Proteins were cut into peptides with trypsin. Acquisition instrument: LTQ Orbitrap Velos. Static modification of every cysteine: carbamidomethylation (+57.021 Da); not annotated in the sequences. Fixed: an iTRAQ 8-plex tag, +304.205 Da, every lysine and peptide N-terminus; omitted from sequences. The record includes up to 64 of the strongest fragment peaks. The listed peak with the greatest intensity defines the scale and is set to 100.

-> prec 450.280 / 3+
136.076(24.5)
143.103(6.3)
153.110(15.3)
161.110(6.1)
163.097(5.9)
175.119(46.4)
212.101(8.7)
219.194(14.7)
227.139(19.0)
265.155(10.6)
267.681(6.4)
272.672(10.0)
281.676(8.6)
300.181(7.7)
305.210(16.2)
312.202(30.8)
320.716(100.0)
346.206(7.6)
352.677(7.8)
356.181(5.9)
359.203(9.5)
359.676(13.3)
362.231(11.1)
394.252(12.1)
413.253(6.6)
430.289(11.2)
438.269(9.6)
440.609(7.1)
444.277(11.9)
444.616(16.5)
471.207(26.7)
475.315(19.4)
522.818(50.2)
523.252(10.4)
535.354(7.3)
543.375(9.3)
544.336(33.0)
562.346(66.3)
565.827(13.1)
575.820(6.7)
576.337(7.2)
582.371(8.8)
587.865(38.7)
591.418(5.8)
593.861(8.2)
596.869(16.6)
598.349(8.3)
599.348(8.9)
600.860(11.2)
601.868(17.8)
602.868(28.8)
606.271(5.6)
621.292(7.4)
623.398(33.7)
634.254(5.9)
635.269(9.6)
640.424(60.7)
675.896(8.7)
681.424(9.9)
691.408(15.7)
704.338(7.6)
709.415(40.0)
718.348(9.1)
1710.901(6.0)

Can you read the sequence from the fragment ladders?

The neutral mass of the precursor (m/z 450.280, 3+) is 1347.818 Da.

y ions in order from the C-terminus, measured from water plus a proton (19.018):
y1 175.119: +156.101 = R
y3 430.289: +255.170 = tentatively R + V, order unknown
y4 543.375: +113.086 = L/I
y5 640.424: +97.049 = P
Difference between MH+ and the last y ion: 708.40 = a stretch of undetermined residues

Reading from the N-terminal end, the b series starts at a proton (1.007):
b1 362.231: +361.224 = G with the terminal +304.21
b2 475.315: +113.084 = L/I
b3 562.346: +87.031 = S
b4 709.415: +147.069 = F

From these steps alone: GLSFPL[255.170]R. I and L are not distinguished.

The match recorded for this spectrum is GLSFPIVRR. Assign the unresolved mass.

255.170 = VR (calculated 255.170)
The whole peptide comes to 1347.829 Da, against 1347.818 measured.

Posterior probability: 99%
Assignments: {"y1": 175.119, "y3": 430.289, "y4": 543.375, "y5": 640.424, "y5++": 320.716, "y6++": 394.252, "b1": 362.231, "b2": 475.315, "b3": 562.346, "b4": 709.415, "b8++": 587.865, "y5-NH3": 623.398, "y5-NH3++": 312.202, "b3-H2O": 544.336, "b4-H2O": 691.408, "a4": 681.424, "parent-H2O+++": 444.277, "parent-NH3+++": 444.616, "tag ion": 305.210}